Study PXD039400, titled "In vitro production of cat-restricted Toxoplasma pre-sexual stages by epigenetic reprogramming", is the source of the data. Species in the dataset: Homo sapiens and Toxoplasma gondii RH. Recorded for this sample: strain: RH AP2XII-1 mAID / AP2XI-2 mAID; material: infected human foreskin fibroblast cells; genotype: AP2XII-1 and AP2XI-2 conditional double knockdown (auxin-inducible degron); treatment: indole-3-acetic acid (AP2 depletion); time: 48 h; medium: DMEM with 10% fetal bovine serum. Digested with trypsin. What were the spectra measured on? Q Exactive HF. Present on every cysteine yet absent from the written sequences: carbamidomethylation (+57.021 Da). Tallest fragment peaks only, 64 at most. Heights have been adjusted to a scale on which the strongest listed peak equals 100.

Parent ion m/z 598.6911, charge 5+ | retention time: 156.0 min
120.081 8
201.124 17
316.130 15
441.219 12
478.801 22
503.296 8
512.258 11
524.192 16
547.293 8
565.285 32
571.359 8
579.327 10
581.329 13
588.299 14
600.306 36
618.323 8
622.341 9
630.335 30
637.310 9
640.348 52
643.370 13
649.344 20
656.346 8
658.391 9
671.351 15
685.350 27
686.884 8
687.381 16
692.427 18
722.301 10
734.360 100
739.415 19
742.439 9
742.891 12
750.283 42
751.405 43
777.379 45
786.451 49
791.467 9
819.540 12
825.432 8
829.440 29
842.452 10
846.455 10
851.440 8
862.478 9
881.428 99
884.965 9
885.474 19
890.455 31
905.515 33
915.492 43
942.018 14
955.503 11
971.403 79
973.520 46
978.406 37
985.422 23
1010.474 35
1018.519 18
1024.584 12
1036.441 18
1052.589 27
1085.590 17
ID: DIPHCEPEPEQGVELLQQLHQAHER, probability 90%
PTMs: only the fixed ones
Formula: C127H197N39O43S
Theoretical neutral mass: 2988.4148 Da
Error: +1.4 ppm
Cleavages seen: 10 of 24
Source protein: Vacuolar (H )-ATPase G subunit domain-containing protein (BN1205_068980, B9Q8E6)
Residues: 217-241
Species: Toxoplasma gondii
Measured neutral mass: 2988.419 Da
Fragment assignments:
201.124,a2
441.219,y3
512.258,y4
524.192,int PHCE
565.285,y9-NH3 2+
630.335,y10 2+
671.351,y17 3+
686.884,y11 2+
742.891,y12-NH3 2+
751.405,y12 2+
777.379,y6
829.440,y14 2+
884.965,y15-NH3 2+
890.455,y7
978.406,b8
1018.519,y8